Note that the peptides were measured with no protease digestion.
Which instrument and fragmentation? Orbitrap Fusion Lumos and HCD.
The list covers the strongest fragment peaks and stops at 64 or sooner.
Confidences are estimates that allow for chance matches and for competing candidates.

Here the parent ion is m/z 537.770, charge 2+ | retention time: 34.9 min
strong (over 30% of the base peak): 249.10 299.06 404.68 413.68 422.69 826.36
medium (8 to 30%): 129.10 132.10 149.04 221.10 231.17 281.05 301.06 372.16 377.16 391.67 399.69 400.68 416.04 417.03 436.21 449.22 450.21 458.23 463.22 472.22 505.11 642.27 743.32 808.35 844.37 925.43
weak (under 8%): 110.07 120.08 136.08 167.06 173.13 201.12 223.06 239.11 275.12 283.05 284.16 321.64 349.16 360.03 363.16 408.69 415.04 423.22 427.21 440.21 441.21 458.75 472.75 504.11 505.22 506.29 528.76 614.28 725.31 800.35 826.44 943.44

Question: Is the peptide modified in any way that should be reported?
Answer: Yes. Modification entry: cyclisation to pyroglutamate on the N-terminus.

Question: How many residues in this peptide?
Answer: 9 residues in total.

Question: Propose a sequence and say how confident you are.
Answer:
1. [Gln->pyro-Glu]-QHQQHTTVI | firm

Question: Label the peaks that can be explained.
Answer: y1 = 132.10, y2 = 231.17, y7 = 826.44, b2 = 249.10, b3 = 377.16, b4 = 505.22, b5 = 642.27, b5 2+ = 321.64, b6 = 743.32, b6 2+ = 372.16, b7 = 844.37, b7 2+ = 422.69, b8 = 943.44, b8 2+ = 472.22, b6-H2O = 725.31, b6-H2O 2+ = 363.16, b7-H2O = 826.36, b7-H2O 2+ = 413.68, b8-H2O = 925.43, b8-H2O 2+ = 463.22, a2 = 221.10, a3 = 349.16, a5 = 614.28, parent-H2O 2+ = 528.76, TV-CO internal = 173.13, TV internal = 201.12, HT internal = 239.11, imm(H) = 110.07

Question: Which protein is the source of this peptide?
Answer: Histone-lysine N-methyltransferase 2C (KMT2C, Q8NEZ4), residues 3312 to 3320.

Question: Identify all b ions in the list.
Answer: b2, b3, b4, b5, b6, b7 and b8.